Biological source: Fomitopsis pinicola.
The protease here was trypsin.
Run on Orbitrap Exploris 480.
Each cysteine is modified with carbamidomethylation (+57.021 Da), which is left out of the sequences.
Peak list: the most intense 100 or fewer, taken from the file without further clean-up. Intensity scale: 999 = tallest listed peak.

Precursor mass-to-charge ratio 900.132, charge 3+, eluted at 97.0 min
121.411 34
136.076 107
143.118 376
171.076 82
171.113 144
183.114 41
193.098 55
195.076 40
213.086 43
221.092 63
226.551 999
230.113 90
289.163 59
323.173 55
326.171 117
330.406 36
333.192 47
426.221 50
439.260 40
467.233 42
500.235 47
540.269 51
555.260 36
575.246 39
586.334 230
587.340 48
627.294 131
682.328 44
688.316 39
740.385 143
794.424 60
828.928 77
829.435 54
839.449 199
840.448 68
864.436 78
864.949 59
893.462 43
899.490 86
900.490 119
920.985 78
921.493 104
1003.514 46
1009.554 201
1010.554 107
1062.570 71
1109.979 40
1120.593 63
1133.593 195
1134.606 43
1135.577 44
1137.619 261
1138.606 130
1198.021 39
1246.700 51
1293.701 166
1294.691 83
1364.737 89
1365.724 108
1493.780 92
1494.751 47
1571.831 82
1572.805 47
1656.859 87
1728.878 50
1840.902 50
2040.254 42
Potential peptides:
1. GISTAEDAILAYEAGVQGIVLSNHGGR | confident, 99%
Bonds covered: 15 of 26; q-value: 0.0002; Protein match: L-lactate dehydrogenase (cytochrome) (FOMPIDRAFT_1023784, S8EAU3); Protein positions: 337-363; Order not fixed by the main ion series: G1-I2, S3-I9, G15-V16, G18-I19, G25-R27
Fragment annotation: imm. Y at 136.08 | a2 at 143.12 | b2 at 171.11 | y3 at 289.16 | y4 at 426.22 | y5 at 540.27 | y6 at 627.29 | y7 at 740.39 | y16++ at 828.93 | y16++ M+1 at 829.44 | y8 at 839.45 | y8 M+1 at 840.45 | y17++ at 864.44 | y18++ at 920.99 | y18++ M+1 at 921.49 | y10 at 1009.55 | y10 M+1 at 1010.55 | y11-NH3 at 1120.59 | y11 at 1137.62 | y13 at 1293.70 | y14 at 1364.74 | y15 at 1493.78 | y16 at 1656.86